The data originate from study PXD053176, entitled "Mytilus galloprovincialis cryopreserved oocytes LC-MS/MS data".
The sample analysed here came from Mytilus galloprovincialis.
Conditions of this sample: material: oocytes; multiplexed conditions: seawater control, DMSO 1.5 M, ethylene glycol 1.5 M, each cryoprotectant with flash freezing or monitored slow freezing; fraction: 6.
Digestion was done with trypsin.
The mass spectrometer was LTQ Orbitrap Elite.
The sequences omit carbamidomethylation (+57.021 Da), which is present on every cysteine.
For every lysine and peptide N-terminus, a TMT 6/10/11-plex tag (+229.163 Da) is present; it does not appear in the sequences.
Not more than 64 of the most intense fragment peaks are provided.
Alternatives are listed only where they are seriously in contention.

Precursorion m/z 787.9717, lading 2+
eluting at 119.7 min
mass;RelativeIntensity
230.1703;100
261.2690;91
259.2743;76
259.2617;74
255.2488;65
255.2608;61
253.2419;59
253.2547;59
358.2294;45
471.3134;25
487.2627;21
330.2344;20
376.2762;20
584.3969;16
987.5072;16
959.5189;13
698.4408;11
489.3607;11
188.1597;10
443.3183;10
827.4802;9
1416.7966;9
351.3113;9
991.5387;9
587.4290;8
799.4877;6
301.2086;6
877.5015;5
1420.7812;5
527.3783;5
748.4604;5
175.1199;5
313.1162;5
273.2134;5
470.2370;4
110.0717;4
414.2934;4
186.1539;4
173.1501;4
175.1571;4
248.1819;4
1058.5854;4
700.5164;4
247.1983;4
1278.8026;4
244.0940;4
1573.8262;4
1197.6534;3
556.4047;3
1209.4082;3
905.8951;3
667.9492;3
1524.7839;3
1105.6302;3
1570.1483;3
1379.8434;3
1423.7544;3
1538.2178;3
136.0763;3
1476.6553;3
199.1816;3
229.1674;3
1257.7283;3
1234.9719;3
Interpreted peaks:
m/z 376.28: y1 +K
m/z 489.36: y2 +L
m/z 748.46: y4 +CV
m/z 877.50: y5 +E
m/z 991.54: y6 +N
m/z 358.23: b1 +Q
m/z 471.31: b2 +L
m/z 584.40: b3 +L
m/z 698.44: b4 +N
m/z 827.48: b5 +E
m/z 987.51: b6 +C
m/z 330.23: a1
m/z 443.32: a2
m/z 556.40: a3
m/z 799.49: a5
m/z 959.52: a6
m/z 230.17: tag ion
ID: QLLNECVLK
Confidence in the match: high
PTMs: only the fixed ones
Monoisotopic mass: 1573.9267 Da
Bonds covered: 8 of 8
Source protein: Large subunit ribosomal protein L2 (MGAL_10B004757, A0A8B6DX81)
Location: 204-212
Species: Mytilus galloprovincialis
Order taken from the database: none